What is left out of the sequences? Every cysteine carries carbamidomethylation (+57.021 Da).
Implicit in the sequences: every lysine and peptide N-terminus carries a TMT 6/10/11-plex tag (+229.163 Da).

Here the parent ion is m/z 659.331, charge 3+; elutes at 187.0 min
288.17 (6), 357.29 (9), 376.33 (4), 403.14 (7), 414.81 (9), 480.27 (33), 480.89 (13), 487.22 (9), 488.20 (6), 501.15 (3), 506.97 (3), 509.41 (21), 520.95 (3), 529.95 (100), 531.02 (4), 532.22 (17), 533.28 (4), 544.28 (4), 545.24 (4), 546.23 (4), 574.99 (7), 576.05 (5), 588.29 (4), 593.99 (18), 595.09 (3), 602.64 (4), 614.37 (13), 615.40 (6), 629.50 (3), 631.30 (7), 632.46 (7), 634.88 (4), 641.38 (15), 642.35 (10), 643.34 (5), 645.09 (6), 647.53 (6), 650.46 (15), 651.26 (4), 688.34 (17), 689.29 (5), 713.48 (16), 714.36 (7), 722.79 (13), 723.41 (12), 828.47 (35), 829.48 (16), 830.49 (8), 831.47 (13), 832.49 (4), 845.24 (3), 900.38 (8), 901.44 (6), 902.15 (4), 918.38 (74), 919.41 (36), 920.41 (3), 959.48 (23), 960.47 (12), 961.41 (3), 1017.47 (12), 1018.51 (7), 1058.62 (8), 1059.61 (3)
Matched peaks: y(2) (288.17); b(5)^2+ (357.29); y(3) (403.14); b(6)^2+ (414.81); b(7)^2+ (480.27); y(9)^2+ (509.41); b(8)^2+ (529.95); y(4) (532.22); y(4) M+1 (533.28); y(10)^2+ (574.99); b(4) (614.37); b(4) M+1 (615.40); y(5) (631.30); y(11)^2+ (632.46); y(6) (688.34); y(6) M+1 (689.29); b(5) (713.48); b(5) M+1 (714.36); b(12)^2+ (722.79); b(6) (828.47); b(6) M+1 (829.48); y(8)-18 (900.38); y(8) (918.38); y(8) M+1 (919.41); b(7) (959.48); b(7) M+1 (960.47); y(9) (1017.47); y(9) M+1 (1018.51); b(8) (1058.62); b(8) M+1 (1059.61)
What it could be:
* EAALVDMVN[Deamidated]DGVEDLR | 0.95
Chemical formula: C80[13C]4H139N20[15N]O31S
Monoisotopic mass: 1974.9771 Da
Matched intensity: 72%
Backbone bonds with an ion: 10 of 15
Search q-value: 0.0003
Measured neutral mass: 1974.971 Da
Order not fixed by the main ion series: E1-L4, N9-D10, L15-R16

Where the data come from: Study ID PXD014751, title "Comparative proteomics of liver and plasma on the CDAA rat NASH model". organism=Rattus norvegicus. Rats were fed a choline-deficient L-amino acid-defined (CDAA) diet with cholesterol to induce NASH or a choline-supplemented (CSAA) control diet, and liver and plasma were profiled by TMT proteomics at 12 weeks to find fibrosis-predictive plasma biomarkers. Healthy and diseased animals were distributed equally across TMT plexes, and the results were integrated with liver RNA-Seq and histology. Recorded for this sample: strain: Han Wistar (RjHan:WI); time: 12 weeks on diet; diet: CDAA and CSAA animals mixed in one TMT plex. The peptides come from proteins digested with trypsin. Instrument: Orbitrap Fusion Lumos; fragmentation: CID. Low-resolution MS/MS; allow 0.5 m/z on fragment masses.